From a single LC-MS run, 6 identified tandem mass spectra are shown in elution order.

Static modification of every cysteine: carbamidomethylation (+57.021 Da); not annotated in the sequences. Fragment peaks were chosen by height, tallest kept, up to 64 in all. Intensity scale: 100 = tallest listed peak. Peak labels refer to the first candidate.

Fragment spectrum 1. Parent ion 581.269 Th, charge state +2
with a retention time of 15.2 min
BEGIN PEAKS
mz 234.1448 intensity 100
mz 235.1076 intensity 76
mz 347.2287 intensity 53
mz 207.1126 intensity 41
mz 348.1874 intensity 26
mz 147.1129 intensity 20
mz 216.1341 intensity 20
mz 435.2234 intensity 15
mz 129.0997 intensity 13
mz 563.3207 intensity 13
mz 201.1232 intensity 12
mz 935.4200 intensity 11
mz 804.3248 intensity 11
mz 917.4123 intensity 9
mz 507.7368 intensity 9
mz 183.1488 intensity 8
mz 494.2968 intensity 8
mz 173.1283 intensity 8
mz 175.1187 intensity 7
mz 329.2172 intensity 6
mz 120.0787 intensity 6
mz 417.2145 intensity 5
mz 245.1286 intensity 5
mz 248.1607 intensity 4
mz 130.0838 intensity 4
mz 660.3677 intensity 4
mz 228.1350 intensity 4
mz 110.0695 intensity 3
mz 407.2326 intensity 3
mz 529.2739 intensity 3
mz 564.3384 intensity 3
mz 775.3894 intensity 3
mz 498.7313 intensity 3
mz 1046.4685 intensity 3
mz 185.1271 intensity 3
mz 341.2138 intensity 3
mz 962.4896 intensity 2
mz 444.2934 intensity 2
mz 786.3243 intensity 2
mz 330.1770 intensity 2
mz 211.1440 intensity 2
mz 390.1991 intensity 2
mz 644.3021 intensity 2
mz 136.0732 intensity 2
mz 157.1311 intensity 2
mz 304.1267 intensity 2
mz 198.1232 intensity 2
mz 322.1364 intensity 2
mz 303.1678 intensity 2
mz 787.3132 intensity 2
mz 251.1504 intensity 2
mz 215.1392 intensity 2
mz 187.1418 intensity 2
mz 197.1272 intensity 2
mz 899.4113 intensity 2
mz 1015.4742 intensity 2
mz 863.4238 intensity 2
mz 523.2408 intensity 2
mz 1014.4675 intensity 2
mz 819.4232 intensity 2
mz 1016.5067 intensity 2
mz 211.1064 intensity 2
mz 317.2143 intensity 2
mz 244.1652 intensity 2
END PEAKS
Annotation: [(110.0695, "imm. H"), (120.0787, "imm. F"), (130.0838, "y1-NH3"), (147.1129, "y1"), (245.1286, "b2"), (248.1607, "y2"), (498.7313, "y9-H2O++"), (507.7368, "y9++"), (529.2739, "y5"), (644.3021, "y6"), (786.3243, "y7-H2O"), (804.3248, "y7"), (899.4113, "y8-H2O"), (917.4123, "y8"), (1014.4675, "y9"), (1015.4742, "y9 isotope")]
Candidate sequences:
* FPLCDGSHTK	90%
Modified residues: only the fixed ones
Formula: C50H76N14O16S
Organism: Bos taurus

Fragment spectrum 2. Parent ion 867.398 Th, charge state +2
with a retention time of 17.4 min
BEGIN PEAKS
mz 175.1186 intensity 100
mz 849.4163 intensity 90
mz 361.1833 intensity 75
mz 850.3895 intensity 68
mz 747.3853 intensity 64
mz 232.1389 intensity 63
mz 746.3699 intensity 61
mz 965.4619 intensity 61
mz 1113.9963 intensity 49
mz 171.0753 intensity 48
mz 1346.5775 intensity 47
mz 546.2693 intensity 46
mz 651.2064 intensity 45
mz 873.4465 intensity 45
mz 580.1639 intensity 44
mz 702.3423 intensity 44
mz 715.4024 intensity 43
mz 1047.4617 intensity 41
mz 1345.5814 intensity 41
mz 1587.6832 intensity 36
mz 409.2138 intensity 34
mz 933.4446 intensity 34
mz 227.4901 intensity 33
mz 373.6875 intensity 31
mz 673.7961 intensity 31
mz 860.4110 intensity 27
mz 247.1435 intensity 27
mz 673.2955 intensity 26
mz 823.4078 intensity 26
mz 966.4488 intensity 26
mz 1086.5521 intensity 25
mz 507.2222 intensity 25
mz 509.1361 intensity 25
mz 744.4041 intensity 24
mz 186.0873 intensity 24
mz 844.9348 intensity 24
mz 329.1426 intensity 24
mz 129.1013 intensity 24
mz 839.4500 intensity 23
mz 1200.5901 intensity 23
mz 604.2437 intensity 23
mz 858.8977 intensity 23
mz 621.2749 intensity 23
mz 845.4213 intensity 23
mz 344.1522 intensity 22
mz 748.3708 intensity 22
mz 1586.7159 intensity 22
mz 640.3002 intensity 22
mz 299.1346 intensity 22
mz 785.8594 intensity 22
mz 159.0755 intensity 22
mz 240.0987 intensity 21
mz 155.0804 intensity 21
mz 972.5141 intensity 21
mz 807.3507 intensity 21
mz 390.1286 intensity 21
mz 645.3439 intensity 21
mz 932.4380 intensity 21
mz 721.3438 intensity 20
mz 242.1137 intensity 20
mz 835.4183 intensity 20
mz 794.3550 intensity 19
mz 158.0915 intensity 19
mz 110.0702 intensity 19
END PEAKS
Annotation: [(110.0702, "imm. H"), (158.0915, "y1-NH3"), (175.1186, "y1"), (409.2138, "y3"), (546.2693, "y4"), (645.3439, "y5"), (744.4041, "y6"), (794.3550, "y13-NH3++"), (873.4465, "y7"), (972.5141, "y8"), (1086.5521, "y9"), (1200.5901, "y10"), (1586.7159, "y13-H2O"), (1587.6832, "y13-NH3")]
Candidate sequences:
* EEM[Oxidation]QNNVEVVHAYR	99%
Modified residues: oxidation on M3
Formula: C72H112N22O26S
Organism: Bos taurus

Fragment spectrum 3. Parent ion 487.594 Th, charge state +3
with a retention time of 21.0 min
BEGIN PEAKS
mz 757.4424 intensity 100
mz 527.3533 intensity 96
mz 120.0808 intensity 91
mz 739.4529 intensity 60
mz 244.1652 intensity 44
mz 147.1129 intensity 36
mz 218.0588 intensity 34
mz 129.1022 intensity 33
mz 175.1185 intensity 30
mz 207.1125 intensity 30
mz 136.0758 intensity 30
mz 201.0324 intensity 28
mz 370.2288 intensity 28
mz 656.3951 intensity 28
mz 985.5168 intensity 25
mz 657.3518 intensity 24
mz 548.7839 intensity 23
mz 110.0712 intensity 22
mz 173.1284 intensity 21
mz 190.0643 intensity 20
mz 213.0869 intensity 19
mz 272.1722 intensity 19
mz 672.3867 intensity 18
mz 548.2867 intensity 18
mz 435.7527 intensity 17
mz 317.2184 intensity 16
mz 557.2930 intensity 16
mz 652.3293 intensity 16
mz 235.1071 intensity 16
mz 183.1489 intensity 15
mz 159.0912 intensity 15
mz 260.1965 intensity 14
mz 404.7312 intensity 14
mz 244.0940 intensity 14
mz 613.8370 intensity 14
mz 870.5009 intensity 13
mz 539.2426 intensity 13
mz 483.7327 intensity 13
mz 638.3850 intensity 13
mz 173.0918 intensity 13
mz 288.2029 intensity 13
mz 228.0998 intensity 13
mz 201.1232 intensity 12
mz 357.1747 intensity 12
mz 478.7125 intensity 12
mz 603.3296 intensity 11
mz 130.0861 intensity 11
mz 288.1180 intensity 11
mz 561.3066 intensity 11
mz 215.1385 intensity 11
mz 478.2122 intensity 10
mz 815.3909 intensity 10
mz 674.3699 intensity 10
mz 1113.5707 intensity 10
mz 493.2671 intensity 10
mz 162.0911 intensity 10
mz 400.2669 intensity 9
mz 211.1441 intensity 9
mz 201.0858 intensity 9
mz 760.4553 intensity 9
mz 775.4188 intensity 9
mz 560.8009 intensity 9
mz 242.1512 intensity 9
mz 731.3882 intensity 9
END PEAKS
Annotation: [(120.0808, "imm. F"), (175.1185, "y1"), (207.1125, "a2"), (235.1071, "b2"), (272.1722, "y2"), (357.1747, "int LQD"), (370.2288, "y6++"), (400.2669, "y3"), (435.7527, "y7++"), (493.2671, "y8++"), (548.2867, "y9-H2O++"), (548.7839, "y9-NH3++"), (557.2930, "y9++"), (613.8370, "y10++"), (657.3518, "y11++"), (739.4529, "y6"), (870.5009, "y7"), (985.5168, "y8"), (1113.5707, "y9")]
Candidate sequences:
* FSLQDMPNKKPR	99%
Modified residues: none
Formula: C64H105N19O18S
Organism: Bos taurus

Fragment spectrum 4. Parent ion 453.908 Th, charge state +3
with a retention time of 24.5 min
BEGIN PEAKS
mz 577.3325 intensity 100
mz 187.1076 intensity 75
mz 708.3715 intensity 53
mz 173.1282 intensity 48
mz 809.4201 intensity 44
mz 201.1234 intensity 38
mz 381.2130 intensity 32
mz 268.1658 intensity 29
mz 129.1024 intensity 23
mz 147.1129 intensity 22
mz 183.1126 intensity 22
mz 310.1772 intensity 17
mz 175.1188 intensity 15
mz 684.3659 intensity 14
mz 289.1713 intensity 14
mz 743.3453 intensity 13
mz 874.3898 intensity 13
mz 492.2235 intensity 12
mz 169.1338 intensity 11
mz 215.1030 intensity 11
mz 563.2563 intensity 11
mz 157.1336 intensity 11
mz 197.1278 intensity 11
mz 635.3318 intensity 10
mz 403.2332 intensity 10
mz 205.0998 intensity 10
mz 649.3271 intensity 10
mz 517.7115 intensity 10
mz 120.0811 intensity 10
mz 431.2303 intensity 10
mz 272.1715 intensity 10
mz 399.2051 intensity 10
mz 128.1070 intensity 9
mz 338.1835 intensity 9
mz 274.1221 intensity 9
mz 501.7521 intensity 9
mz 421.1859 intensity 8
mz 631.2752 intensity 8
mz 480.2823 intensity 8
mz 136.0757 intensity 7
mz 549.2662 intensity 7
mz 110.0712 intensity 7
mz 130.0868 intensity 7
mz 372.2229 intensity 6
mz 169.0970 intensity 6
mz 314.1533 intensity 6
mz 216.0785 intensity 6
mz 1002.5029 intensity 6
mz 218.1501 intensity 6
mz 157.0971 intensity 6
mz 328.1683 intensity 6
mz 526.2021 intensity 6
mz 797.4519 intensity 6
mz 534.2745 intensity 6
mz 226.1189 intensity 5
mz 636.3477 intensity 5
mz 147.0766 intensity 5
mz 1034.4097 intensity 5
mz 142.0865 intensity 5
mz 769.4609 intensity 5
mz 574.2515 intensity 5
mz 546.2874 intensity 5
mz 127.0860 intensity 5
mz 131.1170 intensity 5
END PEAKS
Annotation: [(175.1188, "y1"), (421.1859, "y3"), (492.2235, "y4"), (563.2563, "y5"), (684.3659, "b6"), (769.4609, "a7"), (797.4519, "b7")]
Candidate sequences:
* LIRDEGLAAMDR	90%
Modified residues: none
Formula: C56H98N18O19S
Organism: Bos taurus
Another precursor seems to contribute: VTMPVAYK/2 at m/z 454.75, with y1 147.1129, b2 201.1234, y2 310.1772, y3 381.2130, y4 480.2823, y5 577.3325, y6 708.3715, y7 809.4201

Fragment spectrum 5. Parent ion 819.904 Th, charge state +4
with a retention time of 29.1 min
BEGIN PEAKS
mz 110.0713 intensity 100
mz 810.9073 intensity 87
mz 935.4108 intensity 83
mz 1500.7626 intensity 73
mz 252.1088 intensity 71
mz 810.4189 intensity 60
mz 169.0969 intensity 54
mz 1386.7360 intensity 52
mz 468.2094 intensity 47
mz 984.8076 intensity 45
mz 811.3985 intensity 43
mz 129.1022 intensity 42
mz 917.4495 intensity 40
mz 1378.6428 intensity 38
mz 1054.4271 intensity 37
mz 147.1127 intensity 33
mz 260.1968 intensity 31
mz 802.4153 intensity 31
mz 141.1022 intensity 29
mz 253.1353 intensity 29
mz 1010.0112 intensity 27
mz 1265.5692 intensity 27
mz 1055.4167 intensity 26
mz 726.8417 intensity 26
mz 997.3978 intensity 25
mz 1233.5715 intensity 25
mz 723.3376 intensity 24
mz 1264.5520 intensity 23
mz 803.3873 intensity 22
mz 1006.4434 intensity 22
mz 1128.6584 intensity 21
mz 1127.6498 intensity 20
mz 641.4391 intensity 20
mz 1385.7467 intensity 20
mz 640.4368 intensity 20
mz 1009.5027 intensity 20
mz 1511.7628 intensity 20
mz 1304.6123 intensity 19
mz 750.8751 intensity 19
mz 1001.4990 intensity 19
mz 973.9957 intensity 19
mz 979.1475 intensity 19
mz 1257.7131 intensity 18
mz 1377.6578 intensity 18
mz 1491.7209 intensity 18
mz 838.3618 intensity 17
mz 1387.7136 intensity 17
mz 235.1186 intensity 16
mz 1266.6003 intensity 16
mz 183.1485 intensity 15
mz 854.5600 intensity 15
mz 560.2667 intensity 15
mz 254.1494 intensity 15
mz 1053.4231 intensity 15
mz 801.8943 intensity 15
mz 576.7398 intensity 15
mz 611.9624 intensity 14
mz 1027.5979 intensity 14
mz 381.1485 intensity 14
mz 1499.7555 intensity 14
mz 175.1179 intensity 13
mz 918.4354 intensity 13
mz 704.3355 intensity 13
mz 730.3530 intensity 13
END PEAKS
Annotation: [(110.0713, "imm. H"), (129.1022, "a2"), (147.1127, "y1"), (253.1353, "y4++"), (254.1494, "b3"), (468.2094, "y8++"), (560.2667, "y10++"), (723.3376, "y6"), (750.8751, "y15++"), (811.3985, "y24+++"), (838.3618, "y7"), (935.4108, "y8"), (984.8076, "y30+++"), (1006.4434, "y9"), (1233.5715, "y12"), (1304.6123, "y13"), (1377.6578, "b30-H2O++"), (1500.7626, "y15")]
Candidate sequences:
* GVPAPGPTPAHSSPELGHSPVAGGLAPDMSDKDK	90%
Modified residues: none
Formula: C141H222N40O48S
Organism: Bos taurus

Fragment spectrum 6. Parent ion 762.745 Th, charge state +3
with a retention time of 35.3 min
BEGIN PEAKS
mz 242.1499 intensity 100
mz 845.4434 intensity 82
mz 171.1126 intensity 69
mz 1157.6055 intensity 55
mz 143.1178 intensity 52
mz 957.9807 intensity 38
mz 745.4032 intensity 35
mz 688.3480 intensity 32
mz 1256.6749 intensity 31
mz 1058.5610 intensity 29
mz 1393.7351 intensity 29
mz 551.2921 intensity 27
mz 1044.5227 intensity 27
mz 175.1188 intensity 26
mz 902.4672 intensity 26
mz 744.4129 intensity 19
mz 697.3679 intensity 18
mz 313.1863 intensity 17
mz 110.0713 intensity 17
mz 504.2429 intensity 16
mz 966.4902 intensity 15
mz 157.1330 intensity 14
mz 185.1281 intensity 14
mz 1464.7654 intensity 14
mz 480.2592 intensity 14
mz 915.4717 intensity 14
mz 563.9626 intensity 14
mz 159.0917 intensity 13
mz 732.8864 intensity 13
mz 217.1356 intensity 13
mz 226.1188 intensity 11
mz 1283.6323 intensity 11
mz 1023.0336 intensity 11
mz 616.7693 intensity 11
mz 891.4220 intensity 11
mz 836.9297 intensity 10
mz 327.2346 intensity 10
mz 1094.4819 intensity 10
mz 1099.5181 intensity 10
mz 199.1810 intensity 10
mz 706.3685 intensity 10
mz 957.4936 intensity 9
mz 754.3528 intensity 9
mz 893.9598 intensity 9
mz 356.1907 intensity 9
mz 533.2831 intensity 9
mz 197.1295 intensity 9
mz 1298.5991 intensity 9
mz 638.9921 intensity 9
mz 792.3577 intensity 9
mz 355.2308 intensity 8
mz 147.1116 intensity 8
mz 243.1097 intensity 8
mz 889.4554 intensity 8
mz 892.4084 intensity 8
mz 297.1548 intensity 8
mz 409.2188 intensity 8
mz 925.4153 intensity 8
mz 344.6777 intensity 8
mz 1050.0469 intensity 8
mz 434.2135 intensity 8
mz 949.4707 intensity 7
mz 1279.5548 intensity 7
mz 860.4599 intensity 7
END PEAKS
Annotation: [(110.0713, "imm. H"), (143.1178, "a2"), (157.1330, "int AL-CO"), (171.1126, "b2"), (175.1188, "y1"), (185.1281, "int AL"), (226.1188, "int PQ"), (242.1499, "b3"), (243.1097, "int QN"), (297.1548, "int PQA"), (313.1863, "int ALQ"), (344.6777, "y6++"), (355.2308, "b4"), (356.1907, "int LQN"), (409.2188, "y3"), (434.2135, "int PQAH"), (480.2592, "y4"), (533.2831, "int PQAHV"), (551.2921, "y5"), (688.3480, "y6"), (697.3679, "y12++"), (732.8864, "y13++"), (836.9297, "y15-NH3++"), (845.4434, "y15++"), (893.9598, "y16-NH3++"), (902.4672, "y16++"), (915.4717, "y8"), (957.4936, "y17-H2O++"), (957.9807, "y17-NH3++"), (966.4902, "y17++"), (1023.0336, "y18++"), (1044.5227, "y9"), (1050.0469, "y19-NH3++"), (1058.5610, "y19++"), (1157.6055, "y10"), (1256.6749, "y11"), (1393.7351, "y12"), (1464.7654, "y13")]
Candidate sequences:
* AVALQNPQAHVIENLHAAAYR	99%
Modified residues: none
Formula: C101H160N32O29
Organism: Bos taurus

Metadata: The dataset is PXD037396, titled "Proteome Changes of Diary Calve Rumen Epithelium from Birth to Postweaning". The sample comes from Bos taurus. The study follows how the rumen epithelium of dairy calves changes in protein make-up from birth to after weaning. Male Holstein calves were sampled at day 0, 30, 60 and 90 of age, five per age. Their rumen epithelium was profiled by label-free shotgun proteomics. Sample details: strain: Holstein; material: rumen epithelium. The proteins were cleaved with trypsin. Mass spectrometer: Q Exactive HF. Fragmentation method: HCD.